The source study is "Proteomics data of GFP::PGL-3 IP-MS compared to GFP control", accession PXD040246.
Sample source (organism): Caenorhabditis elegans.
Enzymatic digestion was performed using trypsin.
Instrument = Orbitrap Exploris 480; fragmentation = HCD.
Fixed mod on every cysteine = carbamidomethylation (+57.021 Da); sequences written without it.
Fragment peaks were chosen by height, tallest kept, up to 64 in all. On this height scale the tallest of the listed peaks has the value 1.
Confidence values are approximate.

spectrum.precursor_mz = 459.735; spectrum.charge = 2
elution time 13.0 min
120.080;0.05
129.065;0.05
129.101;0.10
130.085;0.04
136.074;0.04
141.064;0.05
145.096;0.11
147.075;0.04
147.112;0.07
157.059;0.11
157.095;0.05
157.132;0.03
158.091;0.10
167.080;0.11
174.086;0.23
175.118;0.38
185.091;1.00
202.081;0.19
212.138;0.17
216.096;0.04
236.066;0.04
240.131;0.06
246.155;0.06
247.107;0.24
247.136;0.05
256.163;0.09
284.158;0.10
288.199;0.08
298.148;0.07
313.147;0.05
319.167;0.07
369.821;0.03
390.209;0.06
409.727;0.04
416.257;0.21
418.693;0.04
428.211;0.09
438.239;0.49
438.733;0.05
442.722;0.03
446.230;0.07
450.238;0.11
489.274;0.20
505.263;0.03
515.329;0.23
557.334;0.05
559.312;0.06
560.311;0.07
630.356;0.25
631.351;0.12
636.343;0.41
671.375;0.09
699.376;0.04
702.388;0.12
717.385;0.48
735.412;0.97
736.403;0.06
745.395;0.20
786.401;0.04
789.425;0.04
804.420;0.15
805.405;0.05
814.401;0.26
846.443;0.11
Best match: NSSDVQIR (prob. 0.99)
Chemical formula: C36H63N13O15
Monoisotopic mass: 917.4567 Da
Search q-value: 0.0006
Protein match: Helicase ATP-binding domain-containing protein (dog-1, O62217)
Position in protein: 379-386
Species: Caenorhabditis elegans
Labelled peaks:
158.09	y1-NH3
174.09	a2
175.12	y1
202.08	b2
288.20	y2
416.26	y3
515.33	y4
630.36	y5
699.38	y6-H2O
717.39	y6
786.40	y7-H2O
804.42	y7